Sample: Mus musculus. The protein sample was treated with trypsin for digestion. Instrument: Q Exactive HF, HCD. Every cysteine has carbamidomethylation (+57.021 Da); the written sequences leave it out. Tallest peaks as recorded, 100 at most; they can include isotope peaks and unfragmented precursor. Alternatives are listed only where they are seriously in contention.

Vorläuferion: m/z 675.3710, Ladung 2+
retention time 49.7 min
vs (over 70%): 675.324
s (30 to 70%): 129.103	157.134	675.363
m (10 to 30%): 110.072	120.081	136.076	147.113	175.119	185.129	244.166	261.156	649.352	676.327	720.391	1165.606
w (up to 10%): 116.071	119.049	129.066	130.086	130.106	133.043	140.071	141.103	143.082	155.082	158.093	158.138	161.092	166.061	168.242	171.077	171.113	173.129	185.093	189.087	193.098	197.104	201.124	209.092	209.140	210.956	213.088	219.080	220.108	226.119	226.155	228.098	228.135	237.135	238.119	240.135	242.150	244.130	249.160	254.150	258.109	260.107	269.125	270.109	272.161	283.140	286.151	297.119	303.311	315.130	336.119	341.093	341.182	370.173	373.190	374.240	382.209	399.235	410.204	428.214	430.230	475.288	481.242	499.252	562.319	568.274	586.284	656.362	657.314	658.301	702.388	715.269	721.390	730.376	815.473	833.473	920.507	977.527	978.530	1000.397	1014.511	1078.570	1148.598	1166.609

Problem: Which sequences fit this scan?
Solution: {"AISTGSLASSTINK": 0.99}

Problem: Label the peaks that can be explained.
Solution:
- a2, 157.134
- parent^2, 675.363
- y1-18, 129.103
- y2, 261.156
- b2, 185.129
- a3, 244.166
- y7, 720.391
- y1, 147.113
- y6, 649.352
- y12, 1165.606
- y10, 977.527
- y1-17, 130.086
- y11, 1078.570
- y8, 833.473
- y2-17, 244.130
- y3, 374.240
- y5, 562.319
- y12 iso1, 1166.609
- y9, 920.507
- b3-18, 254.150
- y10 iso1, 978.530
- y4, 475.288
- b3, 272.161
- b6-18, 499.252
- a2 iso1, 158.138
- b5, 430.230
- y7 iso1, 721.390
- y1-18 iso1, 130.106

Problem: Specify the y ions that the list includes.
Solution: y1, y2, y3, y4, y5, y6, y7, y8, y9, y10, y11 and y12.

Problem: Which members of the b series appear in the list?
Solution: b2, b3 and b5.

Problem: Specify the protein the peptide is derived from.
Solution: Tyrosine-protein phosphatase non-receptor type 13 (Ptpn13, Q64512), residues 899 to 912.